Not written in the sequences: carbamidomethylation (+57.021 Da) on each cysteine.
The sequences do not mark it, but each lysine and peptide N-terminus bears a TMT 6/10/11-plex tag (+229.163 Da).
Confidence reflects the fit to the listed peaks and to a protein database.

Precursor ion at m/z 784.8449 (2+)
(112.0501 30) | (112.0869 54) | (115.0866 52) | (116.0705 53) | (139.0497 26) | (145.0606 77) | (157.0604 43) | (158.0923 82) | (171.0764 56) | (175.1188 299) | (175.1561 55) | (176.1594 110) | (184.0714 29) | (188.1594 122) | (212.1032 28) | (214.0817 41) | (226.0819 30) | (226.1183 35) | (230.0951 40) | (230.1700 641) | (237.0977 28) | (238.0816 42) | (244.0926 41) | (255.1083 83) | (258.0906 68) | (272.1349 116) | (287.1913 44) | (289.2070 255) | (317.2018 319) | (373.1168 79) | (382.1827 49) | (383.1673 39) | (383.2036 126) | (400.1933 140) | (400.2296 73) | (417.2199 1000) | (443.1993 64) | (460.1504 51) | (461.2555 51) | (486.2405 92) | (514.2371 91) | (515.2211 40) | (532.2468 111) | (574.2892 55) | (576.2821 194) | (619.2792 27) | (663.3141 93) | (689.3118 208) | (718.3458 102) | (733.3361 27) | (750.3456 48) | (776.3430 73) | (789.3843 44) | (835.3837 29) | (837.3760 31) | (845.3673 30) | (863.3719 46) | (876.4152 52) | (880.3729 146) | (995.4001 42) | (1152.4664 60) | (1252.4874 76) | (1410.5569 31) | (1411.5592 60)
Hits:
  SPCDSSSSN(deam)GANR (near certain)
Mods: deamidation on N9
Mass error: +1.1 ppm
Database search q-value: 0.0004
Protein match: Ceramide synthase 5 (CERS5, Q8N5B7)
Order not shown by the fragments: P2-C3, G10-N12
Annotated peaks: 417.2199 y4, 230.1700 intact tag, 317.2018 b1, 175.1188 y1, 289.2070 a1, 689.3118 b4, 880.3729 y9, 400.1933 y4-17, 272.1349 y2-17, 532.2468 y5, 158.0923 y1-17, 373.1168 int. PCD, 1252.4874 y12, 776.3430 b5, 258.0906 int. PC, 1152.4664 b9, 574.2892 b3, 112.0869 immonium R-17, 460.1504 int. PCDS, 863.3719 b6, 995.4001 y10, 244.0926 int. N(deam)GA, 230.0951 int. PC-28, 515.2211 y5-17, 845.3673 b6-18, 835.3837 a6, 619.2792 y6

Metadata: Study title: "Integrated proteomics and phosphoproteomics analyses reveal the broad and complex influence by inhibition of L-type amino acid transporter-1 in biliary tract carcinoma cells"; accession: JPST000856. The sample was obtained from Homo sapiens. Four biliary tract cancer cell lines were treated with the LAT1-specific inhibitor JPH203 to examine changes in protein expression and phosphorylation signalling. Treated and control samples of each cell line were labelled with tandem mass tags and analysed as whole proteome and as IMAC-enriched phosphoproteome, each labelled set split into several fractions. Sample details: strain: KKU-100; material: biliary tract cancer cells; extract: whole proteome. Proteolytic enzyme: trypsin. Measured on Q Exactive.